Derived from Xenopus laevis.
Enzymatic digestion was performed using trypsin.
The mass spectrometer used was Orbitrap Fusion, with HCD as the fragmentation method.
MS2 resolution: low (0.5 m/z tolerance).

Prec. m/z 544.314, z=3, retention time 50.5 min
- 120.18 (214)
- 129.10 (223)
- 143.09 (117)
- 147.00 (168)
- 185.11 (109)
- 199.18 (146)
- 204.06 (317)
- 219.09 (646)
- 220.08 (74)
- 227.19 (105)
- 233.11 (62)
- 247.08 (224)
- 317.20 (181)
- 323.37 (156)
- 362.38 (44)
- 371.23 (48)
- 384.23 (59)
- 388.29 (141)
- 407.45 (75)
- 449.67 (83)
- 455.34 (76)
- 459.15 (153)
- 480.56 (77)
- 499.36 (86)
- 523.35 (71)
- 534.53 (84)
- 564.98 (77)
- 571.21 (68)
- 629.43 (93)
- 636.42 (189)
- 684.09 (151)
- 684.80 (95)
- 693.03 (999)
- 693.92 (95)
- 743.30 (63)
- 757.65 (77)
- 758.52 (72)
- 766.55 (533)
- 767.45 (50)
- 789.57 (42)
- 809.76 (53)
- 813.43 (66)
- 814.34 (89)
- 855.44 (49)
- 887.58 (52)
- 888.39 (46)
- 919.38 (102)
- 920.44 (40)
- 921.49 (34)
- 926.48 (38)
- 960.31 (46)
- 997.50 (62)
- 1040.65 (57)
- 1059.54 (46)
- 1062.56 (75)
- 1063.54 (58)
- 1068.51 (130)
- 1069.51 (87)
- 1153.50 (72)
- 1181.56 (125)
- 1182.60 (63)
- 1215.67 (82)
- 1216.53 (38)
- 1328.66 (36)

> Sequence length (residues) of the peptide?
It contains 16 residues.

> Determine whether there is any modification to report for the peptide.
No, there is none to report.

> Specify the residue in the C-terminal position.
It is lysine (K).

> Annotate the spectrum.
147.00 [y(1) +K] | 204.06 [y(2) +G] | 317.20 [y(3) +L] | 388.29 [y(4) +A] | 459.15 [y(5) +A] | 629.43 [y(7) +GL] | 743.30 [y(8) +N] | 814.34 [y(9) +A] | 636.42 [y(13)^2] | 693.03 [y(14)^2 +L] | 766.55 [y(15)^2 +F] | 247.08 [b(2) +VF] | 1059.54 [b(10)] | 129.10 [y(1)-18] | 371.23 [y(4)-17] | 926.48 [y(10)-17] | 997.50 [y(11)-17] | 684.09 [y(14)-18^2] | 219.09 [a(2)] | 120.18 [immonium F]

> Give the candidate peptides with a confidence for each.
VFLTRAEANGLAALGK
Estimated confidence: very strong